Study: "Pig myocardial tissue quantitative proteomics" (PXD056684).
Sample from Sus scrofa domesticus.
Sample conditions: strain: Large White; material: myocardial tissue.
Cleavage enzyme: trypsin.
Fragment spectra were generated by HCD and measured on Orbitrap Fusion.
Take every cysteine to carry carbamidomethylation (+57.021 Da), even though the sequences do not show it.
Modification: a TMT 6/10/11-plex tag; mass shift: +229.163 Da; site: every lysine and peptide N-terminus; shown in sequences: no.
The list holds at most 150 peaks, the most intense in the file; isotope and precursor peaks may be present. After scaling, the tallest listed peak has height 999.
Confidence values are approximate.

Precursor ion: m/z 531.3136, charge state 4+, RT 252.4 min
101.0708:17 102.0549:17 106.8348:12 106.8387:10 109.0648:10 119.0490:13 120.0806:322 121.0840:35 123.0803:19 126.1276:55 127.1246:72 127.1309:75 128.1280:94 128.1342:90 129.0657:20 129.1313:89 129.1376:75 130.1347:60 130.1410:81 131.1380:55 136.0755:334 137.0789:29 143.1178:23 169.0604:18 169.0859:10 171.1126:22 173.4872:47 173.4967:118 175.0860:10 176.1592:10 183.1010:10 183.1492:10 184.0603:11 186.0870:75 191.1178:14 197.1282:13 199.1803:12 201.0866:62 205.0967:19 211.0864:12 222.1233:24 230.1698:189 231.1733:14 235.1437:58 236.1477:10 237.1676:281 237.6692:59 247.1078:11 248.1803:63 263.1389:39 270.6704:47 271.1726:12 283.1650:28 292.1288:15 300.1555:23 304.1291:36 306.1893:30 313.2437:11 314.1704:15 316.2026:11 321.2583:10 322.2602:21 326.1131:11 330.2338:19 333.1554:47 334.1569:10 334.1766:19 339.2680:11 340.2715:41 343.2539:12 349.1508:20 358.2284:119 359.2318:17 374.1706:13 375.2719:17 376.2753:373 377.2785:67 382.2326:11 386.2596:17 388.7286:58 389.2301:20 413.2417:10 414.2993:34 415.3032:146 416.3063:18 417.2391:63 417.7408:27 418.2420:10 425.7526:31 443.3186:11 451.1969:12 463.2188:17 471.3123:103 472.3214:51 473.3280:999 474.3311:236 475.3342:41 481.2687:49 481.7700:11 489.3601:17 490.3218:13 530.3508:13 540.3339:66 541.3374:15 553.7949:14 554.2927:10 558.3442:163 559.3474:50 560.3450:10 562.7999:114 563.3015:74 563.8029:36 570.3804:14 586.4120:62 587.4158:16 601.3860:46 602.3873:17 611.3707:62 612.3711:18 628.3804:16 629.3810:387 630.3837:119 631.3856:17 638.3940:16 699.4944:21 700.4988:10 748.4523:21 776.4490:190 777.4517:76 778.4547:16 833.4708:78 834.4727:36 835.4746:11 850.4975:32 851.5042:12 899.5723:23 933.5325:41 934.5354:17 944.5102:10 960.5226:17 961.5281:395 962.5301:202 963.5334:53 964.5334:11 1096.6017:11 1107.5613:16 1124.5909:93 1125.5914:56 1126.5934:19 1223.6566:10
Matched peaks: 101.0708 [imm. Q], 102.0549 [imm. E], 120.0806 [imm. F], 121.0840 [imm. F isotope], 126.1276 [tag reporter], 127.1246 [tag reporter], 127.1309 [tag reporter], 128.1280 [tag reporter], 128.1342 [tag reporter], 129.1313 [tag reporter], 129.1376 [tag reporter], 130.1347 [tag reporter], 130.1410 [tag reporter], 131.1380 [tag reporter], 136.0755 [imm. Y], 137.0789 [imm. Y isotope], 143.1178 [internal VA-CO], 171.1126 [internal VA], 186.0870 [internal GQ], 201.0866 [internal AE], 205.0967 [internal FG], 230.1698 [cleaved tag], 231.1733 [cleaved tag isotope], 235.1437 [internal YV-CO], 236.1477 [internal YV-CO isotope], 237.1676 [y(2)^2], 237.6692 [y(2)^2 isotope], 263.1389 [internal YV], 292.1288 [internal QY], 300.1555 [internal VAE], 314.1704 [internal AEI], 330.2338 [a(1)], 333.1554 [internal FGQ], 334.1569 [internal FGQ isotope], 334.1766 [internal YVA], 349.1508 [internal GQY], 358.2284 [b(1)], 359.2318 [b(1) isotope], 376.2753 [y(1)], 377.2785 [y(1) isotope], 413.2417 [internal VAEI], 443.3186 [a(2)], 463.2188 [internal YVAE], 471.3123 [b(2)], 473.3280 [y(2)], 474.3311 [y(2) isotope], 475.3342 [y(2) 2nd isotope], 540.3339 [b(3)-H2O], 541.3374 [b(3)-H2O isotope], 558.3442 [b(3)], 559.3474 [b(3) isotope], 586.4120 [y(3)], 587.4158 [y(3) isotope], 601.3860 [a(4)], 602.3873 [a(4) isotope], 611.3707 [b(4)-H2O], 612.3711 [b(4)-H2O isotope], 629.3810 [b(4)], 630.3837 [b(4) isotope], 631.3856 [b(4) 2nd isotope], 699.4944 [y(4)], 700.4988 [y(4) isotope], 748.4523 [a(5)], 776.4490 [b(5)], 777.4517 [b(5) isotope], 778.4547 [b(5) 2nd isotope], 833.4708 [b(6)], 834.4727 [b(6) isotope], 835.4746 [b(6) 2nd isotope], 899.5723 [y(6)], 933.5325 [a(7)], 934.5354 [a(7) isotope], 944.5102 [b(7)-NH3], 961.5281 [b(7)], 962.5301 [b(7) isotope], 963.5334 [b(7) 2nd isotope], 964.5334 [b(7) 3rd isotope], 1096.6017 [a(8)], 1107.5613 [b(8)-NH3], 1124.5909 [b(8)], 1125.5914 [b(8) isotope], 1126.5934 [b(8) 2nd isotope], 1223.6566 [b(9)]
Suggested sequence: QLSAFGQYVAEILPK 0.99
Mods: only the fixed ones; Chemical formula: C94[13C]8H162N20[15N]2O26; Monoisotopic mass: 2121.2240 Da; Precursor error: +0.6 ppm; Matched intensity: 80%; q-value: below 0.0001; Neutral mass: 2121.225 Da